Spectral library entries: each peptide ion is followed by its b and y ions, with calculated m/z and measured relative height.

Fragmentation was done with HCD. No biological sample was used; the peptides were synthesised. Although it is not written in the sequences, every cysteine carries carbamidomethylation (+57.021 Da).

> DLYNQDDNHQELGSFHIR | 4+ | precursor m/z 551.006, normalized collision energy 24
  175.12[0.03] [y1]
  213.13[0.01] [y3^2]
  229.12[0.34] [b2]
  286.67[0.01] [y4^2]
  288.20[0.02] [y2]
  330.18[0.01] [y5^2]
  358.70[0.02] [y6^2]
  392.18[0.06] [b3]
  408.55[0.01] [y10^3]
  415.24[0.03] [y7^2]
  425.26[0.02] [y3]
  446.56[0.05] [y11^3]
  484.90[0.03] [y12^3]
  506.22[0.01] [b4]
  523.25[0.13] [y13^3]
  543.79[0.02] [y9^2]
  565.93[0.14] [y14^3]
  572.33[0.02] [y4]
  603.95[0.45] [y15^3]
  612.32[0.02] [y10^2]
  634.28[0.01] [b5]
  658.30[1.00] [y16^3]
  659.36[0.02] [y5]
  669.34[0.04] [y11^2]
  716.38[0.11] [y6]
  726.85[0.05] [y12^2]
  784.37[0.22] [y13^2]
  829.47[0.04] [y7]
  848.40[0.16] [y14^2]
  905.42[0.07] [y15^2]
  958.51[0.02] [y8]
  1086.57[0.01] [y9]

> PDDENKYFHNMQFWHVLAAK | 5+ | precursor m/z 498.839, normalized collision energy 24
  147.11[0.50] [y1]
  213.09[0.18] [b2]
  218.15[0.23] [y2]
  251.17[0.11] [y5^2]
  289.19[0.35] [y3]
  319.70[0.22] [y6^2]
  328.11[0.50] [b3]
  350.15[0.05] [b6^2]
  382.83[0.40] [b9^3]
  402.27[1.00] [y4]
  410.89[0.06] [y10^3]
  412.74[0.13] [y7^2]
  420.85[0.85] [b10^3]
  448.90[0.14] [y11^3]
  457.16[0.50] [b4]
  464.53[0.21] [b11^3]
  486.28[0.37] [y8^2]
  494.59[0.22] [y12^3]
  501.34[0.73] [y5]
  507.21[0.20] [b12^3]
  543.61[0.45] [y13^3]
  550.31[0.39] [y9^2]
  556.24[0.06] [b13^3]
  571.20[0.08] [b5]
  573.75[0.45] [b9^2]
  597.96[0.97] [y14^3]
  615.83[0.36] [y10^2]
  630.77[0.21] [b10^2]
  638.40[0.52] [y6]
  640.66[0.18] [y15^3]
  663.95[0.36] [b15^3]
  672.85[0.29] [y11^2]
  696.97[0.25] [b16^3]
  699.29[0.14] [b6]
  734.67[0.12] [b17^3]
  741.38[0.09] [y12^2]
  758.35[0.30] [b18^3]
  760.32[0.10] [b12^2]
  824.48[0.11] [y7]
  833.85[0.12] [b13^2]
  926.89[0.12] [b14^2]
  971.55[0.09] [y8]

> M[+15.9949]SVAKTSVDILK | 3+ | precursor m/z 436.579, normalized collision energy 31
  147.11[1.00] [y1]
  187.14[0.07] [y3^2]
  235.07[0.22] [b2]
  260.20[0.61] [y2]
  334.14[0.07] [b3]
  373.28[0.36] [y3]
  452.28[0.09] [y8^2]
  487.80[0.28] [y9^2]
  488.31[0.78] [y4]
  587.38[0.31] [y5]
  674.41[0.40] [y6]
  775.46[0.95] [y7]
  974.59[0.08] [y9]

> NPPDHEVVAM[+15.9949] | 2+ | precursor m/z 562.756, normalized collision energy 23
  166.05[0.78] [y1]
  212.10[0.13] [b2]
  237.09[1.00] [y2]
  309.16[0.01] [b3]
  336.16[0.24] [y3]
  395.18[0.02] [b7^2]
  424.18[0.01] [b4]
  435.23[0.02] [y4]
  444.71[0.07] [b8^2]
  457.21[0.12] [y8^2]
  480.23[0.11] [b9^2]
  505.73[0.41] [y9^2]
  561.24[0.02] [b5]
  564.27[0.01] [y5]
  690.28[0.03] [b6]
  701.33[0.01] [y6]
  789.35[0.26] [b7]
  816.36[0.01] [y7]
  888.42[0.78] [b8]
  913.41[0.37] [y8]
  959.46[0.59] [b9]
  1010.46[0.01] [y9]

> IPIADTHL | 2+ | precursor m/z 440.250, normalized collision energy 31
  132.10[0.12] [y1]
  211.14[0.50] [b2]
  269.16[0.26] [y2]
  370.21[0.30] [y3]
  374.70[0.03] [b7^2]
  383.71[1.00] [y7^2]
  485.24[0.09] [y4]
  556.27[0.72] [y5]
  748.40[0.05] [b7]
  766.41[0.31] [y7]

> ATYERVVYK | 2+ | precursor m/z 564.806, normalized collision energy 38
  147.11[0.90] [y1]
  173.09[0.29] [b2]
  310.18[0.79] [y2]
  311.15[0.03] [b5^2]
  409.24[0.08] [y3]
  465.20[0.05] [b4]
  478.76[0.17] [y7^2]
  508.31[0.03] [y4]
  529.29[0.19] [y8^2]
  621.30[0.79] [b5]
  664.41[0.18] [y5]
  720.37[0.75] [b6]
  793.46[0.40] [y6]
  819.44[0.85] [b7]
  956.52[1.00] [y7]
  982.50[0.25] [b8]
  1057.57[0.19] [y8]

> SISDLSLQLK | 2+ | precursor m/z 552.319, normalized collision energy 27
  147.11[0.03] [y1]
  201.12[0.34] [b2]
  260.20[0.04] [y2]
  288.16[0.04] [b3]
  351.23[0.01] [y6^2]
  388.26[0.04] [y3]
  403.18[0.05] [b4]
  452.26[0.02] [y8^2]
  501.34[0.04] [y4]
  508.80[0.01] [y9^2]
  516.27[0.02] [b5]
  588.37[0.16] [y5]
  603.30[0.01] [b6]
  701.46[0.11] [y6]
  816.48[0.11] [y7]
  844.44[0.01] [b8]
  903.51[1.00] [y8]
  957.53[0.01] [b9]
  1016.60[0.01] [y9]

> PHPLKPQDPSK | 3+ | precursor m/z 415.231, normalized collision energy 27
  147.11[0.07] [y1]
  234.14[0.06] [y2]
  235.12[1.00] [b2]
  287.18[0.01] [b5^2]
  331.20[0.51] [y3]
  336.17[0.04] [y6^2]
  400.22[0.08] [y7^2]
  445.26[0.01] [b4]
  446.22[0.03] [y4]
  456.76[0.05] [y8^2]
  457.25[0.10] [b8^2]
  505.29[0.92] [y9^2]
  549.29[0.01] [b10^2]
  573.35[0.01] [b5]
  573.82[0.05] [y10^2]
  671.34[0.46] [y6]
  799.43[0.16] [y7]
  912.51[0.06] [y8]
  1009.57[0.01] [y9]

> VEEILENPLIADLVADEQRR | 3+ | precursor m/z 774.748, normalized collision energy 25
  175.12[0.07] [y1]
  229.12[0.41] [b2]
  358.16[0.30] [b3]
  471.24[0.19] [b4]
  584.33[0.08] [b5]
  713.37[0.11] [b6]
  748.41[0.36] [y13^2]
  805.44[0.44] [y14^2]
  869.96[0.78] [y15^2]
  926.50[0.83] [y16^2]
  983.04[0.34] [y17^2]
  1047.56[1.00] [y18^2]